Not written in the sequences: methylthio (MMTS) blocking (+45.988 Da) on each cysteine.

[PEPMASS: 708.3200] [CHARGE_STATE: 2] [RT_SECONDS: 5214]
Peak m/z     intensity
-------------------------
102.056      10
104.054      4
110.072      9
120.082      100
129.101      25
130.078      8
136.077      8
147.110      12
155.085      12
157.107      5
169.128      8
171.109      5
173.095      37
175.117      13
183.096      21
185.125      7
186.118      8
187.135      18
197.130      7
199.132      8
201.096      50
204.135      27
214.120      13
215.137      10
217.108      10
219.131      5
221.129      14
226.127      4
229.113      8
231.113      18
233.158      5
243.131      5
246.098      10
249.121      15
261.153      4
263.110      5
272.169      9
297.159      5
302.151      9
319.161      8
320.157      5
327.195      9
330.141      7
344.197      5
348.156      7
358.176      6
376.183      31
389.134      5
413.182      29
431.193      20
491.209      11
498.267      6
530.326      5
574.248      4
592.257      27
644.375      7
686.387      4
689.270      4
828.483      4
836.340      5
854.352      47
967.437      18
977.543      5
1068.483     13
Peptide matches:
* EAFTLFDTDGDGK [very high]
Mods: none
Chemical formula: C62H90N14O24
Monoisotopic mass: 1414.6252 Da
Precursor error: +0.1 ppm
Intensity explained: 52%
Bonds covered: 9 of 12
Explained peaks: a1 102.056; imm F 120.082; y1-H2O 129.101; y1 147.110; a2 173.095; TL-H2O internal 197.130; y2 204.135; TL internal 215.137; y3 319.161; a3 320.157; b3-H2O 330.141; b3 348.156; y4-H2O 358.176; y4 376.183; b4-H2O 431.193; y5 491.209; y6-H2O 574.248; y6 592.257; y7-H2O 689.270; y8-H2O 836.340; y8 854.352; y9 967.437; y10 1068.483

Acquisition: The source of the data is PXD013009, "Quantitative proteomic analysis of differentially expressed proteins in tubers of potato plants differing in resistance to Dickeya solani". Sample: Solanum tuberosum. Experimental condition: material: tuber tissue. The digestion used trypsin. The data come from Q Exactive.